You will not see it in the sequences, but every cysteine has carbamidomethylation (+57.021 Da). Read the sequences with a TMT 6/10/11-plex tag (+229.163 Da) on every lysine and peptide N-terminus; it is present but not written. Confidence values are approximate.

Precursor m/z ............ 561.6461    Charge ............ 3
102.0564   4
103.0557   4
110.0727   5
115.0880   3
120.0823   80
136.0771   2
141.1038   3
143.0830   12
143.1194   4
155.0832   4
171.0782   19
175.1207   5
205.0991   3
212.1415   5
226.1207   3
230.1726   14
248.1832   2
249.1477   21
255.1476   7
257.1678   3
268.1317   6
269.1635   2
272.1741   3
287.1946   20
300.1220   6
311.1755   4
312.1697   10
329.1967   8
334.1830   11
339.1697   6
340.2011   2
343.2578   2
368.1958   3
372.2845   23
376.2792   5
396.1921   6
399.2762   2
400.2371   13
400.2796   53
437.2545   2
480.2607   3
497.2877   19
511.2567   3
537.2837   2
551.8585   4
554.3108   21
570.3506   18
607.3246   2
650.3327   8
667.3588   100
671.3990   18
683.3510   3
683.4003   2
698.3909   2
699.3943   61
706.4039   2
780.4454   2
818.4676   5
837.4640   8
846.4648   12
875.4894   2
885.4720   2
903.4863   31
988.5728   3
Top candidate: GLP[Oxidation]GEFGLP[Oxidation]GPAGPR, likely
Precursor neutral mass: 1681.916 Da
Annotation: 667.3588 [y7], 120.0823 [F immonium], 699.3943 [b5], 400.2796 [b2], 903.4863 [b7], 372.2845 [a2], 249.1477 [y5++], 554.3108 [y6], 287.1946 [b1], 497.2877 [y5], 171.0782 [internal P[Oxidation]G], 671.3990 [a5], 570.3506 [b4], 230.1726 [cleaved tag], 400.2371 [y4], 846.4648 [b6], 143.0830 [internal P[Oxidation]G-CO], 334.1830 [y7++], 312.1697 [y3-NH3], 329.1967 [y3], 650.3327 [y7-NH3], 837.4640 [y9], 255.1476 [y2-NH3], 268.1317 [internal P[Oxidation]GP], 339.1697 [internal P[Oxidation]GPA], 300.1220 [internal P[Oxidation]GE], 396.1921 [internal P[Oxidation]GPAG], 175.1207 [y1], 818.4676 [a6], 102.0564 [E immonium], 155.0832 [internal GP], 272.1741 [y2], 480.2607 [y5-NH3], 205.0991 [internal FG], 226.1207 [internal GPA], 537.2837 [y6-NH3], 875.4894 [a7], 780.4454 [y8], 885.4720 [b7-H2O]

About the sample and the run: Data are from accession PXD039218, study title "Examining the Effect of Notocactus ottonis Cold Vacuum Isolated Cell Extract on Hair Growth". Experimental condition: organism: Mus musculus; material: skin; treatment: vehicle (propylene glycol, ethanol, water); time: 1 week; fraction: 4. Digestion: trypsin. Spectra from Q Exactive, fragmentation method HCD.